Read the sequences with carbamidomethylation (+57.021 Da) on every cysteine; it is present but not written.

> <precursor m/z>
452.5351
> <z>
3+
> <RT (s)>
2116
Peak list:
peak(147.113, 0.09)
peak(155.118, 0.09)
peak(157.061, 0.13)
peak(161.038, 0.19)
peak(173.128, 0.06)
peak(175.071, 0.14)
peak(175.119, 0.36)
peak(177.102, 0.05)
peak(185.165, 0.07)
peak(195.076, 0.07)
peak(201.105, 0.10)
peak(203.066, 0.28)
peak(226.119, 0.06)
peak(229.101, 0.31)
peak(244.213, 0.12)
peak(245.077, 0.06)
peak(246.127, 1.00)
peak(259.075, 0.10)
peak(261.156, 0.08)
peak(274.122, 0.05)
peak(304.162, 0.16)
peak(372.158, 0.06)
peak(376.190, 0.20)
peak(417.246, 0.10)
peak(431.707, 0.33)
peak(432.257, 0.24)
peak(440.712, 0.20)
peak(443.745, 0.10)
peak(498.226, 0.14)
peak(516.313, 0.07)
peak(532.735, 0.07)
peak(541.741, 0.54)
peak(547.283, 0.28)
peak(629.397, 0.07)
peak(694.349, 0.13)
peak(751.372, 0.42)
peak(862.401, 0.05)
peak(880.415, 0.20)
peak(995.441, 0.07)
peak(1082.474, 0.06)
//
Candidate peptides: {"CISDEGFDKER": "99%"}
Modifications: only the fixed ones
Mass error: +0.8 ppm
Intensity explained: 72%
Source protein: GOLD domain-containing protein (EHI_138080, C4LZG8)
Residues: 25-35
Species: Entamoeba histolytica
Measured neutral mass: 1354.583 Da
What each peak is: int(SD-CO) at 175.071, y1+ at 175.119, int(SD) at 203.066, int(DE) at 245.077, a2+ at 246.127, b2+ at 274.122, y2+ at 304.162, y6++ at 376.190, y7-H2O++ at 431.707, y3+ at 432.257, y7++ at 440.712, y8++ at 498.226, y9-H2O++ at 532.735, y9++ at 541.741, y4+ at 547.283, y5+ at 694.349, y6+ at 751.372, y7-H2O+ at 862.401, y7+ at 880.415, y8+ at 995.441, y9+ at 1082.474

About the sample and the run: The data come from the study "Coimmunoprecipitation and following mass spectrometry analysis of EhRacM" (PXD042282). Organism: Entamoeba histolytica HM-1:IMSS. Sample conditions: strain: HM-1:IMSS; material: trophozoites; genotype: empty vector (pEhEx-HA mock); treatment: DSP crosslinking; medium: BIS medium; extract: anti-HA co-immunoprecipitation eluate. The proteins had been digested by trypsin. Acquired on Orbitrap Fusion Lumos.